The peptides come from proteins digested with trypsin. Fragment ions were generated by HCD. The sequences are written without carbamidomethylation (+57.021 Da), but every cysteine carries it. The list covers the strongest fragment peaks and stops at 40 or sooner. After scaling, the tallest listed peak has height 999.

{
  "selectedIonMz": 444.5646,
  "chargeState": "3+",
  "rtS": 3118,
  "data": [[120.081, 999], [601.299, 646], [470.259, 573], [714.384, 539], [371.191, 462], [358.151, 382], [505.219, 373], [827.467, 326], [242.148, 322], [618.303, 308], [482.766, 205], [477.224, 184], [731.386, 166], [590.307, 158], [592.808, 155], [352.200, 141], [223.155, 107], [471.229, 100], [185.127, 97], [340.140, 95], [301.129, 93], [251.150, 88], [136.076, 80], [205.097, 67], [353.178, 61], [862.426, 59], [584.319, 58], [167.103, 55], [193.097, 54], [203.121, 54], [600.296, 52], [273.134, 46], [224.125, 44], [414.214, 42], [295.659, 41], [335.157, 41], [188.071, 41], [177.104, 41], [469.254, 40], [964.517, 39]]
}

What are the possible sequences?
FGYHIIMVEGR(+10.01), 99%

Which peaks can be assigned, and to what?
y1 (185.127), y2 (242.148), y3 (371.191), y4 (470.259), y5 (601.299), y6 (714.384), y7 (827.467), y8 (964.517), y8 2+ (482.766), y10 2+ (592.808), b2 (205.097), b4 (505.219), b5 (618.303), b6 (731.386), b7 (862.426), y3-H2O (353.178), b5-H2O (600.296), a2 (177.104), a4 (477.224), a5 (590.307), internal HI-CO (223.155), internal HI (251.150), internal YH-CO (273.134), internal YH (301.129), internal GYH (358.151), internal YHI (414.214), internal GYHI (471.229), Imm-F (120.081), Imm-Y (136.076)